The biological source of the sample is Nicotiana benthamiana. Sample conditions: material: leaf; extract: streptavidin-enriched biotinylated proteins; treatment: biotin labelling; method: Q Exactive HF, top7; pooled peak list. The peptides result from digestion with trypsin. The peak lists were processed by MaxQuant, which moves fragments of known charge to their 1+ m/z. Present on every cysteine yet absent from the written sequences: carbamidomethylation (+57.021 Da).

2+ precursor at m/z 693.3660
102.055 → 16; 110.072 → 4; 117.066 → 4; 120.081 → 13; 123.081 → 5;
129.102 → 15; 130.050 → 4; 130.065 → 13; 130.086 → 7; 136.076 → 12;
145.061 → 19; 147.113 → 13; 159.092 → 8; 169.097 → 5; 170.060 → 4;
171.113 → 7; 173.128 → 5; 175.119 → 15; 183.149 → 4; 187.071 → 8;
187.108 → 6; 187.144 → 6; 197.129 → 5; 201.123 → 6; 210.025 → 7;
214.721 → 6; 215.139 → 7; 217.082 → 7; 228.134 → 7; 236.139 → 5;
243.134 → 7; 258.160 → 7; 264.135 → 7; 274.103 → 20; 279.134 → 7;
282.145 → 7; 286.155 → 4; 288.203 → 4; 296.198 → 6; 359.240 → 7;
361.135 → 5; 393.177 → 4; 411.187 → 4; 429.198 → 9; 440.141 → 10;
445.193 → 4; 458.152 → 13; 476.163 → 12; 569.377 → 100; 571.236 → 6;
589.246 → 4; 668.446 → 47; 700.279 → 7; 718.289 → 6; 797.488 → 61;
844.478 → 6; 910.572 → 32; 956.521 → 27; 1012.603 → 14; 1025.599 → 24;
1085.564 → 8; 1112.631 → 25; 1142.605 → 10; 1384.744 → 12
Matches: {"SGESDLEVPIAIR": "high, 99%"}
Molecular formula: C59H100N16O22
Calculated monoisotopic mass: 1384.7198 Da
Precursor error: -1.7 ppm
Matched intensity: 60%
Bond coverage: 10 of 12
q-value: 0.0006
Fragment annotation: {"102.055": "E immonium", "117.066": "a2", "145.061": "b2", "175.119": "y1", "187.071": "int GE", "197.129": "int VP", "215.139": "int LE-CO", "217.082": "int ES", "243.134": "int LE", "274.103": "b3", "288.203": "y2", "359.240": "y3", "361.135": "b4", "445.193": "int ESDL", "458.152": "b5-H2O", "476.163": "b5", "569.377": "y5", "571.236": "b6-H2O", "589.246": "b6", "668.446": "y6", "700.279": "b7-H2O", "718.289": "b7", "797.488": "y7", "910.572": "y8", "1025.599": "y9", "1112.631": "y10"}